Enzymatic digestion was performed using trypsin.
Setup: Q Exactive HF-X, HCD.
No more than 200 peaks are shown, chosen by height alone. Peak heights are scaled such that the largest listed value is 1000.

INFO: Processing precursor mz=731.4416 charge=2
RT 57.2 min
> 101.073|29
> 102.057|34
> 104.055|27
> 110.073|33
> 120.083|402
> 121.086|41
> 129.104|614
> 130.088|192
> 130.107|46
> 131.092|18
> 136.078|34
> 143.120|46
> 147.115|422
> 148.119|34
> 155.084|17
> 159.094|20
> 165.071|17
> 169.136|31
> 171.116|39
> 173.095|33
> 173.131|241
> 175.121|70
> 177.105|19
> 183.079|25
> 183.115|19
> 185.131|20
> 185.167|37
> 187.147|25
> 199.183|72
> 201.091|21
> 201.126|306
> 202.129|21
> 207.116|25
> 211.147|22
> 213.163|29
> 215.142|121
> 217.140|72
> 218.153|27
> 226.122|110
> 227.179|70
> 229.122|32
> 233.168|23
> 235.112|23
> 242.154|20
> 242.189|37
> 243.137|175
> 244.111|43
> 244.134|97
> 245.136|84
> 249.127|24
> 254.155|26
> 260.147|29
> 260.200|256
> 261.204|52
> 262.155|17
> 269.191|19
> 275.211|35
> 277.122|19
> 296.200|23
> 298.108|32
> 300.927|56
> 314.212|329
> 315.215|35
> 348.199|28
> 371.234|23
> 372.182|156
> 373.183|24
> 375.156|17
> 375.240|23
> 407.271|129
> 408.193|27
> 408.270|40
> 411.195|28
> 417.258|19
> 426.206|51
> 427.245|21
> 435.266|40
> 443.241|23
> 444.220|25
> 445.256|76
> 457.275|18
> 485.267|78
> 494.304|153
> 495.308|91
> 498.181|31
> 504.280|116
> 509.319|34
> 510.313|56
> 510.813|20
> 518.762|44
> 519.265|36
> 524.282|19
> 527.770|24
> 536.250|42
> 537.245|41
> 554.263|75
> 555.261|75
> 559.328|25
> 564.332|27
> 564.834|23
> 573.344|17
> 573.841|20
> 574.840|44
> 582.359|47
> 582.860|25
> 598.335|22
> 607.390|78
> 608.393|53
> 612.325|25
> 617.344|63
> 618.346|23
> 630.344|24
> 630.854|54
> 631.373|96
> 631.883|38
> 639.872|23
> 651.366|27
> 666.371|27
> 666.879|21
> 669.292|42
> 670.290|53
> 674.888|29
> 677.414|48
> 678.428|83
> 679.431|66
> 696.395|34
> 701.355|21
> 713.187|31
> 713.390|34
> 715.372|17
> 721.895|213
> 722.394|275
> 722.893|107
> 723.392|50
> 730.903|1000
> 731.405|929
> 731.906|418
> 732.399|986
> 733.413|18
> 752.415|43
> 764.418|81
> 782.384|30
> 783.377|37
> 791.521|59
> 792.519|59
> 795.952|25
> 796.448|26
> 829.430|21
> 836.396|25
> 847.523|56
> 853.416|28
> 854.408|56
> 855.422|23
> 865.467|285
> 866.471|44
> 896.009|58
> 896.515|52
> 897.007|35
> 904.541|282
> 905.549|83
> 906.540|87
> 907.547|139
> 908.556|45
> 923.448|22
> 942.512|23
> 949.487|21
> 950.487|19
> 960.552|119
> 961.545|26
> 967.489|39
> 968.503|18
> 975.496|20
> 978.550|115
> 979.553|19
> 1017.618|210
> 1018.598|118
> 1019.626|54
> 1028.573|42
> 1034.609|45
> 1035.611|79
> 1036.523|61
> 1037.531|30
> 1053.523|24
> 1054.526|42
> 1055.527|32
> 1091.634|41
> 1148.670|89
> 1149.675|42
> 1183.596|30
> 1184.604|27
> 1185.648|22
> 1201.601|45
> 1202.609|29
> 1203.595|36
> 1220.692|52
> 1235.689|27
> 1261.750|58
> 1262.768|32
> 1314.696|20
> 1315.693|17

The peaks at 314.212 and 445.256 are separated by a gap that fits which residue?
Spacing 131.044 -> methionine (M), residue mass 131.040.

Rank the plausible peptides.
1. SILMLGGIGTMLKK - 99%

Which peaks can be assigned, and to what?
129.104 (y1-H2O), 147.115 (y1), 314.212 (b3), 201.126 (b2), 904.541 (y9), 173.131 (a2), 1017.618 (y10), 130.088 (y1-NH3), 631.373 (y12 2+), 1148.670 (y11), 905.549 (y9 13C), 445.256 (b4), 1261.750 (y12), 847.523 (y8), 677.414 (y6), 130.107 (y1-H2O 13C), 574.840 (y11 2+), 1149.675 (y11 13C), 315.215 (b3 13C), 275.211 (y2), 509.319 (y10 2+), 148.119 (y1 13C), 104.055 (imm M), 296.200 (b3-H2O), 427.245 (b4-H2O), 202.129 (b2 13C), 183.115 (b2-H2O), 417.258 (a4), 131.092 (y1-NH3 13C)

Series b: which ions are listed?
b2, b3 and b4.

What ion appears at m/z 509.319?
Ion: y10 2+. m/z: 509.319. Corresponds to the last 10 residues (LGGIGTMLKK), charge 2+.

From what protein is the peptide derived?
Putative NAD-disulfide oxidoreductase (BTBSAS_220014, A0A2X0S4Y5, Brochothrix thermosphacta), residues 380 to 393 (not unique: other genes encoding it, 1).

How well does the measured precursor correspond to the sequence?
Theoretical m/z = 731.4302, thus error = +15.6 ppm.